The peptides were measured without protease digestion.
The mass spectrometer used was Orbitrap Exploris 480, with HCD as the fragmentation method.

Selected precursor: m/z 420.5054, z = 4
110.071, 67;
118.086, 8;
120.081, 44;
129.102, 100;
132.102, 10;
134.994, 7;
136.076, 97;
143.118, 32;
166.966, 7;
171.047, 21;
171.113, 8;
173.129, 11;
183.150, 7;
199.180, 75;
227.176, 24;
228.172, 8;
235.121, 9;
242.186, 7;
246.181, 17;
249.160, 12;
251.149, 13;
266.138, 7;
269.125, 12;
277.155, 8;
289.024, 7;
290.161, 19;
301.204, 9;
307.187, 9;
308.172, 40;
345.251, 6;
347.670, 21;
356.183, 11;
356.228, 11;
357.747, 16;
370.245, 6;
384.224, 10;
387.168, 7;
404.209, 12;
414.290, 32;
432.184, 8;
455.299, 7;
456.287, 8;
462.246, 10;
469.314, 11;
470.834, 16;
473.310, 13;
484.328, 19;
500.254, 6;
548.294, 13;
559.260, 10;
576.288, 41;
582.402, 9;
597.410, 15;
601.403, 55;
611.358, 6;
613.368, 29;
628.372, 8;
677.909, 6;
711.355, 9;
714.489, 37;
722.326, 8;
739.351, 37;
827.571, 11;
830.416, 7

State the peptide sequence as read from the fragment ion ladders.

The neutral mass of the precursor (m/z 420.5054, 4+) is 1677.992 Da.

y ladder as read from the C-terminus, with water plus a proton (19.018) as the base:
y1 118.086: +99.068 = V
y2 246.181: +128.095 = K
y3 345.251: +99.070 = V
y4 473.310: +128.059 = Q
y5 601.403: +128.093 = K
y6 714.489: +113.086 = L/I
y7 827.571: +113.082 = L/I
From the end of the y ladder to the whole peptide (MH+): 851.43 = an unassigned stretch

b series read N-terminus first; origin at a proton (1.007):
b2 171.113: +170.106 = a gap that could be A + V, or G + L/I
b3 308.172: +137.059 = H
b5 462.246: +154.074 = a gap that could be G + P
b6 576.288: +114.042 = N
b7 739.351: +163.063 = Y

Joining the ladders at b 739.351 and y 827.571: 113.09 = L/I

Result: [170.106]H[154.074]NYLLLKQVKV, incomplete where a mass is shown. I and L are not distinguished.

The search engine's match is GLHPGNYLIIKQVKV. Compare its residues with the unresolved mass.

170.106 Da is GL, whose residues add up to 170.106.
154.074 Da is PG, whose residues add up to 154.074.
Whole peptide: calculated 1677.993 Da, measured 1677.992.

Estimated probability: 99%
Identified fragments: {"imm(H)": 110.071, "y1": 118.086, "imm(Y)": 136.076, "a2": 143.118, "b2": 171.113, "y3++": 173.129, "internal LI-CO": 199.180, "internal LI": 227.176, "y2-H2O": 228.172, "internal HP": 235.121, "internal IK": 242.186, "y2": 246.181, "internal YL-CO": 249.160, "internal LH": 251.149, "internal PGN": 269.125, "internal YL": 277.155, "b3-H2O": 290.161, "y5++": 301.204, "b3": 308.172, "y3": 345.251, "internal KQV": 356.228, "y6++": 357.747, "internal IKQ": 370.245, "y7++": 414.290, "y4-H2O": 455.299, "b5": 462.246, "internal IKQV": 469.314, "y8++": 470.834, "y4": 473.310, "internal KQVK": 484.328, "a6": 548.294, "b6-NH3": 559.260, "b6": 576.288, "y5": 601.403, "y12-NH3++": 677.909, "a7": 711.355, "y6": 714.489, "b7-NH3": 722.326, "b7": 739.351, "y7": 827.571}